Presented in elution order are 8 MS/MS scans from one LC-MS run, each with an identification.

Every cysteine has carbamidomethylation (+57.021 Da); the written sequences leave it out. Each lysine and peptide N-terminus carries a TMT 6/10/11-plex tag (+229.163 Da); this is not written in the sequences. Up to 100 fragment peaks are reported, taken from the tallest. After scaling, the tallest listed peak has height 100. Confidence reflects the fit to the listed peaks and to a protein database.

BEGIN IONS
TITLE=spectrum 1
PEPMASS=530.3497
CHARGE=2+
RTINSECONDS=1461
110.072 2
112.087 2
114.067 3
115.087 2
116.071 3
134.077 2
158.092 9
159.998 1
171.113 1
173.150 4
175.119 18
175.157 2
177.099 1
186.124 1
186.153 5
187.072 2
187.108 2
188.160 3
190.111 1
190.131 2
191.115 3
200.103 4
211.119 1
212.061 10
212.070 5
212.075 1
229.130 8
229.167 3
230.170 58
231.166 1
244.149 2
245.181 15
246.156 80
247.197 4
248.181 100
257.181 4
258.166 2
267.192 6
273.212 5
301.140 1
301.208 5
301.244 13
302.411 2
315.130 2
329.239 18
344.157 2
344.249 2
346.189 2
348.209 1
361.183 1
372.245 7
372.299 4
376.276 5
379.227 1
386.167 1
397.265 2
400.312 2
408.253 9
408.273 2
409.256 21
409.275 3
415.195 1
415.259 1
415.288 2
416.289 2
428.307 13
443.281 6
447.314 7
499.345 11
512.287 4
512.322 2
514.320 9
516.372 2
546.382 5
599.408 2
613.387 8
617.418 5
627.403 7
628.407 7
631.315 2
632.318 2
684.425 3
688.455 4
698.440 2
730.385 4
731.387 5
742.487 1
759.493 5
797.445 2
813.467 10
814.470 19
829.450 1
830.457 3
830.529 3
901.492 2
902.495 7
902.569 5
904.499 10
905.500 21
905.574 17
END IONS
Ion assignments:
* 376.276 = y1
* 447.314 = y2
* 546.382 = y3
* 617.418 = y4
* 688.455 = y5
* 759.493 = y6
* 301.208 = b1
* 372.245 = b2
* 443.281 = b3
* 514.320 = b4
* 613.387 = b5
* 684.425 = b6
* 599.408 = y4-H2O
* 273.212 = a1
* 344.249 = a2
* 415.288 = a3
* 230.170 = intact tag
ID: AAAAVAK - very likely
Looks chimeric with: VVAQADAR/2 at m/z 529.81, with y1 175.119, y2 246.156, y3 361.183, b2 428.307, b3 499.345, b4 627.403, y6 631.315, b5 698.440, y7 730.385, b6 813.467

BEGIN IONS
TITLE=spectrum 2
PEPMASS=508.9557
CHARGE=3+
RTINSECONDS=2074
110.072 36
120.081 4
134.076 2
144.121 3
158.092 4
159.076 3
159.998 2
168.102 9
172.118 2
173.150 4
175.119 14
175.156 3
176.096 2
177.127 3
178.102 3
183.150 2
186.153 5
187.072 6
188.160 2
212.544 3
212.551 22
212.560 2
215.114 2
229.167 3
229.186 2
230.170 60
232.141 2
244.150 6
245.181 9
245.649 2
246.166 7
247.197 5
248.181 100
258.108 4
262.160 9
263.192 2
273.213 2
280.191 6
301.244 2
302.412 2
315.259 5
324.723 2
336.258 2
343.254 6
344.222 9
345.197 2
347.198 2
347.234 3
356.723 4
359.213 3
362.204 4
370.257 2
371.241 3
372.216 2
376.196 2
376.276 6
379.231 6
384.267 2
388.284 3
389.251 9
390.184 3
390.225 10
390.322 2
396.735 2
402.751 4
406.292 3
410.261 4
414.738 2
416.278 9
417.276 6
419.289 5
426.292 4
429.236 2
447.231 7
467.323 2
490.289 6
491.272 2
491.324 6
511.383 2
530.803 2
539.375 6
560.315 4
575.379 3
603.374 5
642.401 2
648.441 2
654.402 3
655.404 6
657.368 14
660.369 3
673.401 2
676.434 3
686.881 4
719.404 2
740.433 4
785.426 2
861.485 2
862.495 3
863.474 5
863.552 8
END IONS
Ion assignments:
* 175.119 = y1
* 232.141 = y2
* 447.231 = y5
* 560.315 = y6
* 657.368 = y7
* 785.426 = y8
* 343.254 = b1
* 490.289 = b2
* 603.374 = b3
* 740.433 = b4
* 158.092 = y1-NH3
* 215.114 = y2-NH3
* 426.292 = b2-CH4SO
* 539.375 = b3-CH4SO
* 676.434 = b4-CH4SO
* 315.259 = a1
* 575.379 = a3
* 110.072 = imm. H
* 230.170 = intact tag
ID: IM[Oxidation]IHQPLGGTGR - near certain

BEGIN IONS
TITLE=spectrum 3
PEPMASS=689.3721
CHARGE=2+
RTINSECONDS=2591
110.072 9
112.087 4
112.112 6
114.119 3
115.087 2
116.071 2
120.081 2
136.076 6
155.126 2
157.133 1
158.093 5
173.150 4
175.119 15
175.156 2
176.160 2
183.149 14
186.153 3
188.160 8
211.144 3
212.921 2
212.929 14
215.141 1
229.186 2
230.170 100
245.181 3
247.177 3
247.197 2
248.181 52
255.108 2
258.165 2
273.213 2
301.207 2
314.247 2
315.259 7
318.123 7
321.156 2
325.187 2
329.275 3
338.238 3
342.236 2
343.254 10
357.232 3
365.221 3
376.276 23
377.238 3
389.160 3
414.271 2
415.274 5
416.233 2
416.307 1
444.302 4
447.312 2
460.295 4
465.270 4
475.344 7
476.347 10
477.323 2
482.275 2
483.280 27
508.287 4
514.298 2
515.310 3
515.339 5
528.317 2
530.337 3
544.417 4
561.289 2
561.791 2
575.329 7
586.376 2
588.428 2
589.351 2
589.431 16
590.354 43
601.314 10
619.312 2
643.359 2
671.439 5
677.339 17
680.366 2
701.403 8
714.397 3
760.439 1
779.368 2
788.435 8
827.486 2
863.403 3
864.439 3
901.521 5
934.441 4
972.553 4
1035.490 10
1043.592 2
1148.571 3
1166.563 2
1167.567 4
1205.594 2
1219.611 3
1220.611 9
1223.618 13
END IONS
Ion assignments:
* 175.119 = y1
* 677.339 = y6
* 863.403 = y8
* 934.441 = y9
* 1035.490 = y10
* 343.254 = b1
* 444.302 = b2
* 515.339 = b3
* 586.376 = b4
* 701.403 = b5
* 788.435 = b6
* 901.521 = b7
* 972.553 = b8
* 1043.592 = b9
* 158.093 = y1-NH3
* 318.123 = y2-NH3
* 389.160 = y3-NH3
* 315.259 = a1
* 416.307 = a2
* 760.439 = a6
* 680.366 = p-H2O²⁺
* 112.087 = imm. R-NH3
* 230.170 = intact tag
ID: LTAADSLAACR - near certain

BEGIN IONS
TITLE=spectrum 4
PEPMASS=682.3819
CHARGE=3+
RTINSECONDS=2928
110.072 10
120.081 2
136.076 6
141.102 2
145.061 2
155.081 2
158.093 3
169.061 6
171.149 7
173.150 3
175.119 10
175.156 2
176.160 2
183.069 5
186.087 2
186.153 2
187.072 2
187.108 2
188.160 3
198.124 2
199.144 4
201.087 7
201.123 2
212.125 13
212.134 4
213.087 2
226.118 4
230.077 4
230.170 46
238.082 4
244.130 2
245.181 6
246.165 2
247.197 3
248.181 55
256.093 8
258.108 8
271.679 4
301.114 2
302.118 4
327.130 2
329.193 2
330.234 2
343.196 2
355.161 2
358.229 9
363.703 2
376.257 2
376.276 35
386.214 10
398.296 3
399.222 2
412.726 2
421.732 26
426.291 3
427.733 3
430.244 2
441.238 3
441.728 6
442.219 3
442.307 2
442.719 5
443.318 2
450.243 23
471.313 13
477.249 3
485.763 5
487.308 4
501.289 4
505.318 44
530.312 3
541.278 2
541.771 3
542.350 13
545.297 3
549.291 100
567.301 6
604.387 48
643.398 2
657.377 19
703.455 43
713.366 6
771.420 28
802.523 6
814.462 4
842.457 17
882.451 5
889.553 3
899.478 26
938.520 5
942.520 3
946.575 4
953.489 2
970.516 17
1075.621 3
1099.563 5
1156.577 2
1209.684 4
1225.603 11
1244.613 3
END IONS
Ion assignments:
* 376.276 = y1
* 505.318 = y2
* 604.387 = y3
* 703.455 = y4
* 802.523 = y5
* 889.553 = y6
* 946.575 = y7
* 1075.621 = y8
* 358.229 = b1
* 471.313 = b2
* 542.350 = b3
* 657.377 = b4
* 771.420 = b5
* 842.457 = b6
* 899.478 = b7
* 970.516 = b8
* 1099.563 = b9
* 1156.577 = b10
* 487.308 = y2-H2O
* 882.451 = b7-NH3
* 953.489 = b8-NH3
* 1225.603 = b11-H2O
* 330.234 = a1
* 443.318 = a2
* 814.462 = a6
* 942.520 = a8
* 145.061 = int GS
* 158.093 = int NA-CO
* 171.149 = int VV-CO
* 186.087 = int NA
* 187.072 = int AD
* 187.108 = int SV
* 199.144 = int VV
* 201.087 = int AE
* 226.118 = int GSV-H2O
* 230.077 = int DN
* 244.130 = int GSV
* 258.108 = int GAE
* 301.114 = int ADN
* 343.196 = int GSVV
* 230.170 = intact tag
ID: QIADNAGAEGSVVVEK - near certain

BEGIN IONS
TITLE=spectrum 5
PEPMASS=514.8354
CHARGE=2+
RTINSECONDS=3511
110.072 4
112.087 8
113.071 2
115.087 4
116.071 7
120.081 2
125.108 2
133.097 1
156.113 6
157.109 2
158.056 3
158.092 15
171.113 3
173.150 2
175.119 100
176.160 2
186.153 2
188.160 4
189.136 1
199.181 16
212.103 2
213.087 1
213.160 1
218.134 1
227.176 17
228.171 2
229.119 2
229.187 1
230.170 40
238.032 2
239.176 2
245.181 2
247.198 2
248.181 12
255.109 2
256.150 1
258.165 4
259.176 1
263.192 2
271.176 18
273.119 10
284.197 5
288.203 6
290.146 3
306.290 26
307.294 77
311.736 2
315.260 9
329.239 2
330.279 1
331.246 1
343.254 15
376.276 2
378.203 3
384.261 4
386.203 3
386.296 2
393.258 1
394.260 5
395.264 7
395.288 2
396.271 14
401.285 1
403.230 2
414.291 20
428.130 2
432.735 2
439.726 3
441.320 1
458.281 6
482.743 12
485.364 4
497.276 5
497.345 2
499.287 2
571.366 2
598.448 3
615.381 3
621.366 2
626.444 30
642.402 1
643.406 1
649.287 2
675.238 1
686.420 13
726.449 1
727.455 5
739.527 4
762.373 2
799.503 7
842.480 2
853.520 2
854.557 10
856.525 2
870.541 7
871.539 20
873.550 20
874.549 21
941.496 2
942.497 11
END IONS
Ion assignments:
* 175.119 = y1
* 290.146 = y2
* 403.230 = y3
* 615.381 = y5
* 686.420 = y6
* 343.254 = b1
* 414.291 = b2
* 626.444 = b4
* 739.527 = b5
* 854.557 = b6
* 157.109 = y1-H2O
* 158.092 = y1-NH3
* 273.119 = y2-NH3
* 386.203 = y3-NH3
* 499.287 = y4-NH3
* 315.260 = a1
* 386.296 = a2
* 485.364 = a3
* 598.448 = a4
* 284.197 = int AVL
* 112.087 = imm. R-NH3
* 230.170 = intact tag
ID: LAVLIDR - near certain

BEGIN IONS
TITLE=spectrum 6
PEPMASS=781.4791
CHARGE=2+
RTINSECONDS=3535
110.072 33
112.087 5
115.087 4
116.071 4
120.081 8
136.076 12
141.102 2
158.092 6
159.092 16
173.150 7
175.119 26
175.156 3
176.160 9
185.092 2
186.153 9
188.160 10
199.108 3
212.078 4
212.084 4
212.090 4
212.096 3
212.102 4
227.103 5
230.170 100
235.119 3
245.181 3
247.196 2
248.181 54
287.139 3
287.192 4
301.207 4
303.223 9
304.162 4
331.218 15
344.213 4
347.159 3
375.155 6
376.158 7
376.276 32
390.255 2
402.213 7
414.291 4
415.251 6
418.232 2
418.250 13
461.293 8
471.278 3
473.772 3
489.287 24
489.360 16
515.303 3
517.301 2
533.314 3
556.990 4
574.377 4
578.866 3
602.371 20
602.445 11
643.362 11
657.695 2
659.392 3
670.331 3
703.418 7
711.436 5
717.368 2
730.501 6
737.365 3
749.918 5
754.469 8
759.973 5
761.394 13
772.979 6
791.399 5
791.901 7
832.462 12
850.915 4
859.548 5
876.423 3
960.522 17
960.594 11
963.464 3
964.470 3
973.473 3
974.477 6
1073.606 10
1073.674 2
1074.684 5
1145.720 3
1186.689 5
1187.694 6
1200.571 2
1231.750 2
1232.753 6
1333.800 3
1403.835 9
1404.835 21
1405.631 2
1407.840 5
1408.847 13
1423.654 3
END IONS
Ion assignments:
* 376.276 = y1
* 489.360 = y2
* 602.445 = y3
* 730.501 = y4
* 859.548 = y5
* 960.594 = y6
* 1073.674 = y7
* 1231.750 = y9
* 331.218 = b1
* 418.250 = b2
* 489.287 = b3
* 602.371 = b4
* 703.418 = b5
* 832.462 = b6
* 960.522 = b7
* 1073.606 = b8
* 1186.689 = b9
* 471.278 = b3-H2O
* 303.223 = a1
* 390.255 = a2
* 461.293 = a3
* 574.377 = a4
* 230.170 = intact tag
* 1187.694 = b9 M+1
ID: TSAITEQLLK - near certain

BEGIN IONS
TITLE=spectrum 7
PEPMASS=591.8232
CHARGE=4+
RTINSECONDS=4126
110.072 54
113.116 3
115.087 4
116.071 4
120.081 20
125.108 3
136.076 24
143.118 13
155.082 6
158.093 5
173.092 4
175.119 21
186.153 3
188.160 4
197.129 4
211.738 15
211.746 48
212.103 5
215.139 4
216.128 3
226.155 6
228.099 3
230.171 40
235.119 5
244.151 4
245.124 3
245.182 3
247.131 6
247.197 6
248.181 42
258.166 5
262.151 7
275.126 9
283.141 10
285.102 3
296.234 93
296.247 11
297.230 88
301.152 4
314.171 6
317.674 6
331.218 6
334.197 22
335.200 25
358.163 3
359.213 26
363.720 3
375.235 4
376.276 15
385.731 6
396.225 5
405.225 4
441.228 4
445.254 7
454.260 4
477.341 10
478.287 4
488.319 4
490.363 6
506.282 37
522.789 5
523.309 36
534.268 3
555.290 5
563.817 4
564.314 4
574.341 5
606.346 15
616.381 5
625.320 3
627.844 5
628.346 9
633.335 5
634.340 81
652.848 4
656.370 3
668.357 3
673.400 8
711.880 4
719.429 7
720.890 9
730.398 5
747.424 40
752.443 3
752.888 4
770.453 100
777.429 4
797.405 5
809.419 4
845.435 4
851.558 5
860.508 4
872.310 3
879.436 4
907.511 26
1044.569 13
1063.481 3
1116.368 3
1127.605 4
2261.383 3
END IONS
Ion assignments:
* 175.119 = y1
* 262.151 = y2
* 375.235 = y3
* 488.319 = y4
* 616.381 = y5
* 673.400 = y6
* 770.453 = y7
* 385.731 = y7²⁺
* 907.511 = y8
* 454.260 = y8²⁺
* 1044.569 = y9
* 522.789 = y9²⁺
* 652.848 = y11²⁺
* 752.888 = y13²⁺
* 359.213 = b1
* 506.282 = b2
* 634.340 = b3
* 747.424 = b4
* 860.508 = b5
* 158.093 = y1-NH3
* 245.124 = y2-NH3
* 656.370 = y6-NH3
* 752.443 = y7-H2O
* 445.254 = y8-H2O²⁺
* 1127.605 = y10-CH4SO
* 720.890 = y13-CH4SO²⁺
* 730.398 = b4-NH3
* 331.218 = a1
* 478.287 = a2
* 606.346 = a3
* 719.429 = a4
* 155.082 = int PG
* 235.119 = int HP
* 247.131 = int HH-CO
* 275.126 = int HH
* 283.141 = int PGQ
* 285.102 = int M[Oxidation]H
* 314.171 = int LEA
* 396.225 = int PGQI
* 110.072 = imm. H
* 120.081 = imm. F
* 230.171 = intact tag
ID: EFQLLEALM[Oxidation]HHPGQILSR - near certain

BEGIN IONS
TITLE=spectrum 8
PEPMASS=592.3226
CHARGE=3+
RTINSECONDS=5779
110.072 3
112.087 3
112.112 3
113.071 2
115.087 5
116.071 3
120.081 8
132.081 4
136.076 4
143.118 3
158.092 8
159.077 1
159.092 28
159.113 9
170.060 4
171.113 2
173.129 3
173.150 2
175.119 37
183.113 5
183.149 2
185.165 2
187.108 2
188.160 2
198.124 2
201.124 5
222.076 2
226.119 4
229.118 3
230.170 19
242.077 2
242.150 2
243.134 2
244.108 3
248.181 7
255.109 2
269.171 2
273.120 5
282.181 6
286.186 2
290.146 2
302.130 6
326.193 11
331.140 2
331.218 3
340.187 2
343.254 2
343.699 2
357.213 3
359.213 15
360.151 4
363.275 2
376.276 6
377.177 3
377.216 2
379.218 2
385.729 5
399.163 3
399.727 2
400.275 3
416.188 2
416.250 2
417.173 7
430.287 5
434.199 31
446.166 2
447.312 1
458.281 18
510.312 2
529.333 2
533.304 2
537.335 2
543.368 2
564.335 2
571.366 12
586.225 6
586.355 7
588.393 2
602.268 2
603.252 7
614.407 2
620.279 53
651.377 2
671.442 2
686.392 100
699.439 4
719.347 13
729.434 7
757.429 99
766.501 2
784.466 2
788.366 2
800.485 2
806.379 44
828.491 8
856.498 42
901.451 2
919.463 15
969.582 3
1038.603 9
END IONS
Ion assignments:
* 175.119 = y1
* 290.146 = y2
* 377.177 = y3
* 434.199 = y4
* 620.279 = y5
* 719.347 = y6
* 806.379 = y7
* 919.463 = y8
* 359.213 = b1
* 458.281 = b2
* 571.366 = b3
* 686.392 = b4
* 757.429 = b5
* 856.498 = b6
* 969.582 = b7
* 158.092 = y1-NH3
* 273.120 = y2-NH3
* 360.151 = y3-NH3
* 416.188 = y4-H2O
* 417.173 = y4-NH3
* 602.268 = y5-H2O
* 603.252 = y5-NH3
* 302.130 = y5-NH3²⁺
* 788.366 = y7-H2O
* 901.451 = y8-H2O
* 1038.603 = b8-H2O
* 331.218 = a1
* 430.287 = a2
* 543.368 = a3
* 729.434 = a5
* 143.118 = int AV-CO
* 159.113 = int SV-CO
* 171.113 = int AV
* 173.129 = int IS-CO
* 183.113 = int IS-H2O
* 187.108 = int SV
* 201.124 = int IS
* 229.118 = int LD
* 244.108 = int WG
* 331.140 = int WGS
* 446.166 = int WGSD
* 112.087 = imm. R-NH3
* 159.092 = imm. W
* 230.170 = intact tag
ID: EVLDAVISVWGSDR - near certain

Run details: This one is from Synechococcus elongatus PCC 7942 = FACHB-805. Conditions of this sample: strain: PCC 7942; method: TMT labelling, nanoLC-MS/MS Q Exactive HF-X, HCD DDA; mixed conditions: uninduced, 2 h induced, 4 h induced degron system (3 replicates each). The digesting enzyme was trypsin.